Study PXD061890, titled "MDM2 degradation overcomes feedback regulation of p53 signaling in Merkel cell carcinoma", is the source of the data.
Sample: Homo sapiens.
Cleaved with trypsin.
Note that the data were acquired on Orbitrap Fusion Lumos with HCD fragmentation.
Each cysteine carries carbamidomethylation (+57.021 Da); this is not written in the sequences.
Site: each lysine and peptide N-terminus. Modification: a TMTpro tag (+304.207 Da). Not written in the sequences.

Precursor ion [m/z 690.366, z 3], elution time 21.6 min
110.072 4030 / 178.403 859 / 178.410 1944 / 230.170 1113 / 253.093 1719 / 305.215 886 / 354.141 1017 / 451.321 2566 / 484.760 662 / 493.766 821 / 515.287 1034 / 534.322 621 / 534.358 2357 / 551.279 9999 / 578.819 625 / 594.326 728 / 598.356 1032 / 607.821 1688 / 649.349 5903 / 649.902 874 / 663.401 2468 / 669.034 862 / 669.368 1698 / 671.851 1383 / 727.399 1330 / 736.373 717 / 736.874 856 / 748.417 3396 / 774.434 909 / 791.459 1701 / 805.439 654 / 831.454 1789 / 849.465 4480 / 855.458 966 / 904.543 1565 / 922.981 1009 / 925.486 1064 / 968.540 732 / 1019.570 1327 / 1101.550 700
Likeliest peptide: GTADVTHDLQEM[Oxidation]K
Estimated probability: 99%
Formula: C75[13C]14H147N19[15N]4O30S; Matched intensity: 85%; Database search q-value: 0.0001; Taxon: Homo sapiens; Precursor neutral mass: 2068.076 Da
Peaks accounted for: 110.072 (immonium H); 253.093 (int(HD)); 305.215 (intact tag); 354.141 (int(THD)); 451.321 (y(1)); 484.760 (b(7)-H2O++); 493.766 (b(7)++); 534.322 (b(3)); 534.358 (y(2)-CH4SO); 551.279 (b(8)++); 598.356 (y(2)); 607.821 (b(9)++); 649.349 (b(4)); 663.401 (y(3)-CH4SO); 669.034 (precursor-CH4SO+++); 669.368 (precursor-CH4SO+++ isotope); 671.851 (b(10)++); 727.399 (y(3)); 736.373 (b(11)++); 736.874 (b(11)++ isotope); 748.417 (b(5)); 791.459 (y(4)-CH4SO); 831.454 (b(6)-H2O); 849.465 (b(6)); 855.458 (y(4)); 904.543 (y(5)-CH4SO); 968.540 (y(5)); 1019.570 (y(6)-CH4SO); 1101.550 (b(8))